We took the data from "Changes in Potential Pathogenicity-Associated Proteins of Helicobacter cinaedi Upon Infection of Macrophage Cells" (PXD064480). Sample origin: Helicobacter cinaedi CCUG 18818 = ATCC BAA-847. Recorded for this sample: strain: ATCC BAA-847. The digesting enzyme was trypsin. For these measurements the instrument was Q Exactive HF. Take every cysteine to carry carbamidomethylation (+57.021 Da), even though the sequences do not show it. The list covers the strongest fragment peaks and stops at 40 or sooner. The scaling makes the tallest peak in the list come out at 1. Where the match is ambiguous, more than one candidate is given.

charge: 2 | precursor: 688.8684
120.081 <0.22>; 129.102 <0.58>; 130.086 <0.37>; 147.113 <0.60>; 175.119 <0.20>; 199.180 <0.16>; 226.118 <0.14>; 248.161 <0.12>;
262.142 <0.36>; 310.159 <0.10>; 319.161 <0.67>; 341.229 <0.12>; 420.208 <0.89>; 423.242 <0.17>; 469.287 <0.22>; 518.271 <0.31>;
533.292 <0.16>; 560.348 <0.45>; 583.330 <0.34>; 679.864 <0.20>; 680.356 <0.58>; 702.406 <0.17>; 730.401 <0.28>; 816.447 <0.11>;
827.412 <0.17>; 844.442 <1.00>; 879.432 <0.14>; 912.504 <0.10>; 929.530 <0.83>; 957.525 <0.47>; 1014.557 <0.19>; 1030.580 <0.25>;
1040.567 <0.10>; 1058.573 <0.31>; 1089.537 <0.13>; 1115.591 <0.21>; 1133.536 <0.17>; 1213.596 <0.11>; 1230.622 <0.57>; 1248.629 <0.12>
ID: IIDRFESNNLR
Estimated confidence: good, 90%
PTMs: none
Elemental formula: C59H97N19O19
Intensity explained: 17%
Protein's organism: Helicobacter cinaedi
Measured neutral mass: 1375.722 Da
Order not fixed by the main ion series: I1-D3, F5-N9
Peak labels:
120.081 imm F
175.119 y_1
199.180 a_2
518.271 y_8++
679.864 precursor-H2O++
680.356 precursor-NH3++
879.432 y_7
1089.537 b_9
1133.536 y_9-NH3